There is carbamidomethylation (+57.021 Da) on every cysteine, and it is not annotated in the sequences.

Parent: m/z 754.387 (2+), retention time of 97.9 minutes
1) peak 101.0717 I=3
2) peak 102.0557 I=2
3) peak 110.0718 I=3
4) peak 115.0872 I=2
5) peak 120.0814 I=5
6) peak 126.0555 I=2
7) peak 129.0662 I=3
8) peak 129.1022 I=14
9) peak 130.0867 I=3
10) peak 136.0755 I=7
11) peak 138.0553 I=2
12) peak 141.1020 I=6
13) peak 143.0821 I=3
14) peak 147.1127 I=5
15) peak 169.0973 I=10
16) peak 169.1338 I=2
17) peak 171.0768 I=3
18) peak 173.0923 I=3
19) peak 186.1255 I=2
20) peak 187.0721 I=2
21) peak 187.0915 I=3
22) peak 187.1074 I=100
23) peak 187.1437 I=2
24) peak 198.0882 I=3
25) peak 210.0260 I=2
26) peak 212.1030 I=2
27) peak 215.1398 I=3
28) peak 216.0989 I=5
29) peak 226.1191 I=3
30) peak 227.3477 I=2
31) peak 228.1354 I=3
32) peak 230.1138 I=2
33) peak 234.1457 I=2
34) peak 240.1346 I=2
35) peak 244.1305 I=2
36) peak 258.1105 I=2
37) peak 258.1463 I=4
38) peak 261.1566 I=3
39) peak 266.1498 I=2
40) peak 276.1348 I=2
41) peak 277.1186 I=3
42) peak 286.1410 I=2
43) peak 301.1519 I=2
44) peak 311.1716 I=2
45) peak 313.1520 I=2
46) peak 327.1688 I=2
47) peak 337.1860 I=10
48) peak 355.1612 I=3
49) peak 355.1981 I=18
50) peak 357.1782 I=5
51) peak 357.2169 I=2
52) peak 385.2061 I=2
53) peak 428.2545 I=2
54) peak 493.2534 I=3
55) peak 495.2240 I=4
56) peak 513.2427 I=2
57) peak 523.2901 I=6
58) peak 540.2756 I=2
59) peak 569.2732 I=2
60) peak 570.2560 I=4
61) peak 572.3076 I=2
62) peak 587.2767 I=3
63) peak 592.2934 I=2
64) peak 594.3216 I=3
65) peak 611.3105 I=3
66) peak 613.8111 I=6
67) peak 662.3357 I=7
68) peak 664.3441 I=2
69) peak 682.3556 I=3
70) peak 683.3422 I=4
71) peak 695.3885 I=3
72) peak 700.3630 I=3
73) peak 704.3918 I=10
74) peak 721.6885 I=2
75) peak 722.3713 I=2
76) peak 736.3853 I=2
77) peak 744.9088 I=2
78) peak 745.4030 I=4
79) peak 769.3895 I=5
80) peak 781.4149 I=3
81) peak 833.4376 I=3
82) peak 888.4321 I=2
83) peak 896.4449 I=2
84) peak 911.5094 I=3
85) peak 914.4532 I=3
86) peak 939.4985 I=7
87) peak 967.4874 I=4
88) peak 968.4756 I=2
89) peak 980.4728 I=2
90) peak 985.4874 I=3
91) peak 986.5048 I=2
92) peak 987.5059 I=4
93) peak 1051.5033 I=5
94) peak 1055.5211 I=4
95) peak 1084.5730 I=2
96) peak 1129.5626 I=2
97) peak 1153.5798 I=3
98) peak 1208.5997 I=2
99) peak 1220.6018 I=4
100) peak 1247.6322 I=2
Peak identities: 187.1074 (y(2)); 258.1463 (y(3)); 355.1981 (y(4)); 523.2901 (y(6)); 594.3216 (y(7)); 230.1138 (b(2)); 301.1519 (b(3)); 587.2767 (b(7)); 700.3630 (b(8)); 914.4532 (b(10)); 985.4874 (b(11)); 1153.5798 (b(13)); 169.0973 (y(2)-H2O); 240.1346 (y(3)-H2O); 337.1860 (y(4)-H2O); 212.1030 (b(2)-H2O); 355.1612 (b(4)-NH3); 569.2732 (b(7)-H2O); 570.2560 (b(7)-NH3); 682.3556 (b(8)-H2O); 683.3422 (b(8)-NH3); 781.4149 (b(9)-H2O); 896.4449 (b(10)-H2O); 967.4874 (b(11)-H2O); 968.4756 (b(11)-NH3); 101.0717 (a(1)); 115.0872 (int. AA-CO); 129.0662 (int. AG); 143.0821 (int. AA); 173.0923 (int. TA); 187.0721 (int. DA); 198.0882 (int. SAG-H2O); 216.0989 (int. SAG); 226.1191 (int. TAA-H2O); 244.1305 (int. TAA); 266.1498 (int. PAP); 286.1410 (int. VDA); 385.2061 (int. GLVD)
Assignment: QTAASAGLVDAPAPAPA
ID confidence: near certain
Elemental formula: C65H106N18O23 | Theoretical neutral mass: 1506.7678 Da | Bond coverage: 9 of 16 | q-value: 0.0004 | Protein: Synapsin-2 (SYN2, Q92777) | Precursor neutral mass: 1506.759 Da | Cleavage: one end was not made by the enzyme | Residues whose order the peaks leave open: Q1-T2, A4-G7, V9-D10, P12-A13, P16-A17

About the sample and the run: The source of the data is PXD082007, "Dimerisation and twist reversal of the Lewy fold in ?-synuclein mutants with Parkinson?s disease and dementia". The sample analysed here came from Homo sapiens. Sample details: material: brain; extract: sarkosyl-insoluble fraction; method: label-free LC-MS/MS, Q Exactive Plus. Digestion enzyme: trypsin. Precursors were fragmented using HCD.